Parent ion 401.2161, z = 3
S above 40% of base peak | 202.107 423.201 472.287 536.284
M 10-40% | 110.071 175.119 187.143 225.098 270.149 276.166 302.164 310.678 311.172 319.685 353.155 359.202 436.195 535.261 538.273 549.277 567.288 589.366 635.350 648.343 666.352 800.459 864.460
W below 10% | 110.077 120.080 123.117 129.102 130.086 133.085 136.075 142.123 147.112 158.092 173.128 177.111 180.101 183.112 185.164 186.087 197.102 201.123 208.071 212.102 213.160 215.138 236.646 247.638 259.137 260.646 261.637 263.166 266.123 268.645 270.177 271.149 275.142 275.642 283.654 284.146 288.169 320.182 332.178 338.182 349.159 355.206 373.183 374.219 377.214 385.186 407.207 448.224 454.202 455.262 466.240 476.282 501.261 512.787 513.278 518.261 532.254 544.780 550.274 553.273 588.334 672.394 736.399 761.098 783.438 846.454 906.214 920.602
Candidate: LSHQTVLM[+15.9949]TR (prob. 99%)
Mods: oxidation on M8
Molecular formula: C50H88N16O16S
Mass error: -1.7 ppm
Explained intensity: 61%
Source protein: Kelch-like protein 28 (KLHL28, Q9NXS3)
Protein positions: 268-277
Observed mass: 1200.626 Da
Order taken from the database: none
Fragment matches:
mz,ion
110.071,imm H
158.092,y1-NH3
173.128,a2
175.119,y1
183.112,b2-H2O
185.164,int VL-CO
197.102,int SH-CO
201.123,b2
212.102,y3 2+
213.160,int VL
225.098,int SH
236.646,y4-CH4SO 2+
259.137,y2-NH3
266.123,int HQ
268.645,y4 2+
275.142,b5-H2O 2+
276.166,y2
284.146,b5 2+
338.182,b3
353.155,int SHQ
359.202,y3-CH4SO
423.201,y3
448.224,b4-H2O
454.202,int SHQT
466.240,b4
472.287,y4-CH4SO
501.261,y8 2+
536.284,y4
544.780,y9 2+
549.277,b5-H2O
567.288,b5
635.350,y5
648.343,b6-H2O
666.352,b6
736.399,y6
800.459,y7-CH4SO
846.454,y7-H2O
864.460,y7

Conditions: Sampled organism(s): Homo sapiens. The proteins underwent trypsin digestion. Fragmentation method: HCD.